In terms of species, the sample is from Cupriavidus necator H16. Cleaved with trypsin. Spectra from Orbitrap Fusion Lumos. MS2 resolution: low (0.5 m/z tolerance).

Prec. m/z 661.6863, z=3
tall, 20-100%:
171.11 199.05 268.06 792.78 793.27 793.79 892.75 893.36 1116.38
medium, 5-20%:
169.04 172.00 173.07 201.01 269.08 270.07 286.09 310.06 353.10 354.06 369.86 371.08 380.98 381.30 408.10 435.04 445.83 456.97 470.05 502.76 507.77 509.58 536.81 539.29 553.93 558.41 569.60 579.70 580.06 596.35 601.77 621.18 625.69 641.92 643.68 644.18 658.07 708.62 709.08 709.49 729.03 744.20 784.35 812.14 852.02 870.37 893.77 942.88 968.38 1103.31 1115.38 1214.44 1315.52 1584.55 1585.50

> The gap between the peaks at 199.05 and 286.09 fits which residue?
Here the gap is 87.04, a match for serine (S) with its residue mass of 87.03.

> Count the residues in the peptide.
Length: 18 residues.

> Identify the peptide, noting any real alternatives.
VVSIPATTVFDKQDTAYK, 99%

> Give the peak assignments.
{"171.11": "a2", "199.05": "b2", "268.06": "b3-18", "286.09": "b3", "310.06": "y2", "371.08": "a4", "380.98": "y3", "435.04": "b9(2+)", "539.29": "a6", "558.41": "y9(2+)", "580.06": "y5-17", "658.07": "y11(2+)", "709.08": "y12(2+)", "744.20": "y13(2+)", "793.27": "y14(2+)", "893.36": "y16(2+)", "942.88": "y17(2+)", "968.38": "y8", "1115.38": "y9", "1214.44": "y10", "1315.52": "y11", "1584.55": "y14"}